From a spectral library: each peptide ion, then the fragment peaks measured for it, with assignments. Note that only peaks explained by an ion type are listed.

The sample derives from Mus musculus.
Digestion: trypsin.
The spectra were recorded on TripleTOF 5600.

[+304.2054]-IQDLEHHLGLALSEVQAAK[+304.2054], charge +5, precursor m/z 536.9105
	110.0706: 100 imm H
	305.2094: 31 tag ion
	390.2945: 16 a(1)
	418.2908: 50 b(1)
	451.3190: 87 y(1)
	522.3497: 88 y(2)
	593.3911: 44 y(3)
	661.3892: 65 b(3)
	704.4169: 13 y(4)-NH3
	774.4667: 39 b(4)
	903.4955: 67 b(5)
	1012.5670: 42 a(6)
	1040.5717: 89 b(6)
	1149.6315: 28 a(7)
	1159.6323: 16 b(7)-H2O
	1177.6050: 63 b(7)
	1290.6992: 30 b(8)
	1347.7260: 94 b(9)
	1432.8192: 43 a(10)
	1460.8030: 42 b(10)
	1531.8546: 73 b(11)
	1644.9530: 20 b(12)
	1713.9668: 24 b(13)-H2O
Confidence: 99%

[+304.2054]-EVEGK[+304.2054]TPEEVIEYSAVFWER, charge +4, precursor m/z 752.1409
	102.0565: 24 imm E
	136.0766: 46 imm Y
	175.1210: 35 y(1)
	434.2480: 68 b(1)
	490.2428: 51 y(3)
	533.3257: 43 b(2)
	576.3488: 24 b(5)++
	637.3045: 73 y(4)
	662.3701: 33 b(3)
	736.3649: 84 y(5)
	807.4145: 73 y(6)
	853.9799: 38 b(10)++
	894.4556: 100 y(7)
	1057.5179: 62 y(8)
	1186.5754: 27 y(9)
	1607.8474: 73 b(9)
Confidence: 99%

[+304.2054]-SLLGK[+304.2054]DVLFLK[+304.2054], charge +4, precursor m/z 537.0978
	392.2426: 43 b(1)
	451.3144: 100 y(1)
	477.3314: 19 a(2)
	487.3166: 26 b(2)-H2O
	505.3246: 64 b(2)
	564.3978: 43 y(2)
	605.3529: 40 int(GK[+304.2054]D)
	611.8795: 63 b(6)++
	618.4093: 16 b(3)
	675.4294: 7 b(4)
	711.4631: 16 y(3)
Confidence: 99%

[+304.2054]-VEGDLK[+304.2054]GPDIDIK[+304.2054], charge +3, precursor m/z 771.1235
	270.1107: 25 int(GPD)
	305.2106: 44 tag ion
	376.2899: 19 a(1)
	404.2776: 92 b(1)
	441.1990: 11 int(PDID)
	451.3164: 66 y(1)
	533.3256: 40 b(2)
	564.3971: 79 y(2)
	590.3452: 16 b(3)
	625.8874: 11 b(6)++
	679.4297: 25 y(3)
	705.3715: 100 b(4)
	792.5124: 38 y(4)
	818.4678: 31 b(5)
	874.4883: 27 b(11)++
	986.5706: 12 y(6)-H2O
	1061.6215: 34 y(7)
	1519.8446: 28 b(9)
	1606.9863: 26 y(9)
	1908.0701: 17 y(12)
Confidence: 99%